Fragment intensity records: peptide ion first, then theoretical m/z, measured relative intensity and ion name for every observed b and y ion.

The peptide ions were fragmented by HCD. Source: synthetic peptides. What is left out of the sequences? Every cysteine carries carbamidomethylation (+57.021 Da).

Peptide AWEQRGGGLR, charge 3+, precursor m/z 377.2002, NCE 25
175.119 / 3 [y1]
258.124 / 8 [b2]
288.203 / 1 [y2]
308.188 / 1 [y6^2]
345.224 / 1 [y3]
372.217 / 21 [y7^2]
387.166 / 1 [b3]
393.188 / 1 [b7^2]
402.246 / 1 [y4]
436.738 / 100 [y8^2]
459.267 / 3 [y5]
529.778 / 34 [y9^2]
785.369 / 1 [b7]
842.390 / 1 [b8]

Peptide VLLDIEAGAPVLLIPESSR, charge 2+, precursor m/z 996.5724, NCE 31
175.119 / 3 [y1]
213.160 / 27 [b2]
262.151 / 2 [y2]
326.244 / 5 [b3]
349.183 / 9 [y3]
441.271 / 26 [b4]
478.226 / 1 [y4]
554.355 / 4 [b5]
555.830 / 1 [y10^2]
575.278 / 84 [y5]
655.377 / 3 [y13^2]
683.397 / 3 [b6]
688.362 / 21 [y6]
754.435 / 3 [b7]
801.446 / 11 [y7]
811.456 / 4 [b8]
882.493 / 7 [b9]
914.531 / 9 [y8]
979.546 / 1 [b10]
1013.599 / 2 [y9]
1078.614 / 1 [b11]
1110.652 / 100 [y10]
1181.689 / 13 [y11]
1191.698 / 1 [b12]
1238.710 / 41 [y12]
1309.747 / 27 [y13]
1438.790 / 27 [y14]
1551.874 / 6 [y15]
1666.901 / 4 [y16]
1779.985 / 1 [y17]

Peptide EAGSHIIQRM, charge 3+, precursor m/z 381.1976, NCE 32
150.058 / 3 [y1]
306.159 / 8 [y2]
399.226 / 33 [y6^2]
434.218 / 42 [y3]
442.742 / 8 [y7^2]
471.253 / 26 [y8^2]
506.771 / 6 [y9^2]
547.302 / 100 [y4]
660.386 / 84 [y5]
797.445 / 6 [y6]

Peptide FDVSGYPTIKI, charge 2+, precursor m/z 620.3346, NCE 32
132.102 / 1 [y1]
260.197 / 35 [y2]
263.103 / 100 [b2]
286.194 / 1 [y5^2]
362.171 / 14 [b3]
373.281 / 9 [y3]
449.203 / 5 [b4]
474.329 / 3 [y4]
506.225 / 6 [b5]
571.381 / 69 [y5]
669.288 / 4 [b6]
734.445 / 10 [y6]
791.466 / 28 [y7]
878.498 / 81 [y8]
977.567 / 33 [y9]
980.472 / 1 [b9]
1092.594 / 16 [y10]

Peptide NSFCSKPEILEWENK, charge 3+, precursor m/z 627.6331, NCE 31
147.113 / 14 [y1]
202.082 / 57 [b2]
261.156 / 54 [y2]
349.151 / 26 [b3]
390.198 / 19 [y3]
409.706 / 4 [y6^2]
576.278 / 55 [y4]
579.295 / 27 [y9^2]
643.343 / 18 [y10^2]
686.859 / 13 [y11^2]
705.320 / 55 [y5]
766.874 / 100 [y12^2]
818.404 / 44 [y6]
840.409 / 75 [y13^2]
883.925 / 24 [y14^2]
931.488 / 19 [y7]
950.404 / 11 [b8]
1060.531 / 4 [y8]
1063.488 / 4 [b9]
1157.584 / 93 [y9]
1372.711 / 5 [y11]

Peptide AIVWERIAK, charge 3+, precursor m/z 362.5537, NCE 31
147.113 / 17 [y1]
185.128 / 22 [b2]
218.150 / 9 [y2]
244.171 / 1 [y4^2]
284.197 / 1 [b3]
308.692 / 2 [y5^2]
331.234 / 3 [y3]
401.732 / 36 [y6^2]
451.266 / 21 [y7^2]
487.335 / 18 [y4]
507.808 / 1 [y8^2]
616.378 / 85 [y5]
755.420 / 10 [b6]
802.457 / 100 [y6]
901.525 / 4 [y7]

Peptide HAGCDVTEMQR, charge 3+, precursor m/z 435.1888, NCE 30
175.119 / 21 [y1]
209.103 / 26 [b2]
213.581 / 1 [b4^2]
266.125 / 4 [b3]
271.095 / 4 [b5^2]
303.178 / 10 [y2]
332.658 / 3 [y5^2]
371.153 / 11 [b7^2]
426.155 / 20 [b4]
434.218 / 47 [y3]
541.182 / 100 [b5]
563.261 / 48 [y4]
640.251 / 19 [b6]
664.308 / 97 [y5]
763.377 / 3 [y6]

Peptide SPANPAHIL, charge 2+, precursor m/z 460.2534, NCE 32
132.102 / 13 [y1]
185.092 / 91 [b2]
245.186 / 26 [y2]
256.129 / 56 [b3]
275.671 / 6 [y5^2]
338.164 / 57 [b7^2]
370.172 / 27 [b4]
382.245 / 62 [y3]
394.706 / 4 [b8^2]
416.737 / 48 [y8^2]
453.282 / 9 [y4]
467.225 / 3 [b5]
538.262 / 38 [b6]
550.335 / 100 [y5]
664.378 / 37 [y6]
675.321 / 48 [b7]
735.415 / 47 [y7]
788.405 / 4 [b8]
832.468 / 3 [y8]

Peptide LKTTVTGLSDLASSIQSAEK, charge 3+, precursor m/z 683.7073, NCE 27
147.113 / 7 [y1]
276.155 / 5 [y2]
338.187 / 2 [y6^2]
343.234 / 3 [b3]
347.193 / 5 [y3]
381.703 / 1 [y7^2]
407.755 / 9 [b8^2]
425.219 / 3 [y8^2]
434.225 / 21 [y4]
444.282 / 3 [b4]
451.271 / 5 [b9^2]
460.738 / 3 [y9^2]
508.785 / 36 [b10^2]
517.280 / 4 [y10^2]
543.350 / 6 [b5]
562.283 / 21 [y5]
565.327 / 14 [b11^2]
600.845 / 7 [b12^2]
644.398 / 7 [b6]
674.851 / 2 [y13^2]
675.367 / 25 [y6]
701.419 / 10 [b7]
762.399 / 37 [y7]
803.420 / 3 [y16^2]
814.503 / 11 [b8]
849.431 / 100 [y8]
901.535 / 5 [b9]
920.468 / 77 [y9]
1016.562 / 56 [b10]
1033.552 / 7 [y10]
1129.646 / 4 [b11]
1148.579 / 7 [y11]
1200.683 / 3 [b12]
1235.611 / 5 [y12]

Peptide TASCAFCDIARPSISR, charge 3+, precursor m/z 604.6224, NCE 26
173.092 / 27 [b2]
175.119 / 5 [y1]
260.124 / 7 [b3]
393.733 / 2 [y7^2]
420.155 / 1 [b4]
450.275 / 6 [y8^2]
507.788 / 3 [y9^2]
559.320 / 3 [y5]
587.803 / 18 [y10^2]
661.338 / 43 [y11^2]
696.856 / 67 [y12^2]
776.872 / 29 [y13^2]
820.388 / 100 [y14^2]
855.906 / 5 [y15^2]

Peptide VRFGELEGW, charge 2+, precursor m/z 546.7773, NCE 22
205.097 / 44 [y1]
256.177 / 10 [b2]
262.119 / 81 [y2]
351.700 / 1 [b6^2]
391.161 / 10 [y3]
403.245 / 1 [b3]
416.222 / 4 [b7^2]
444.732 / 6 [b8^2]
460.267 / 2 [b4]
504.245 / 5 [y4]
589.309 / 12 [b5]
633.288 / 2 [y5]
690.309 / 1 [y6]
702.393 / 30 [b6]
831.436 / 100 [b7]
837.378 / 10 [y7]
888.457 / 64 [b8]
993.479 / 1 [y8]

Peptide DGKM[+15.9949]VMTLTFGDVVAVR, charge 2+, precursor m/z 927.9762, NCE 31
175.119 / 40 [y1]
301.151 / 42 [b3]
543.361 / 18 [y5]
547.254 / 41 [b5]
658.388 / 11 [y6]
678.295 / 18 [b6]
715.410 / 22 [y7]
862.478 / 38 [y8]
963.526 / 100 [y9]
1076.610 / 78 [y10]
1177.658 / 88 [y11]
1308.698 / 89 [y12]
1407.766 / 39 [y13]

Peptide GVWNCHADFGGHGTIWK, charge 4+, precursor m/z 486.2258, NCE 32
147.113 / 62 [y1]
157.097 / 61 [b2]
333.192 / 57 [y2]
371.206 / 34 [y6^2]
399.716 / 15 [y7^2]
428.227 / 20 [y8^2]
442.551 / 11 [y12^3]
446.276 / 10 [y3]
495.895 / 27 [y13^3]
501.761 / 95 [y9^2]
533.909 / 65 [y14^3]
547.324 / 8 [y4]
559.275 / 16 [y10^2]
594.793 / 37 [y11^2]
595.935 / 100 [y15^3]
604.345 / 61 [y5]
663.323 / 59 [y12^2]
741.404 / 11 [y6]
743.338 / 35 [y13^2]
748.810 / 4 [b14^2]
798.426 / 7 [y7]
800.360 / 36 [y14^2]
855.447 / 22 [y8]
1002.516 / 10 [y9]
1117.542 / 13 [y10]
1188.580 / 14 [y11]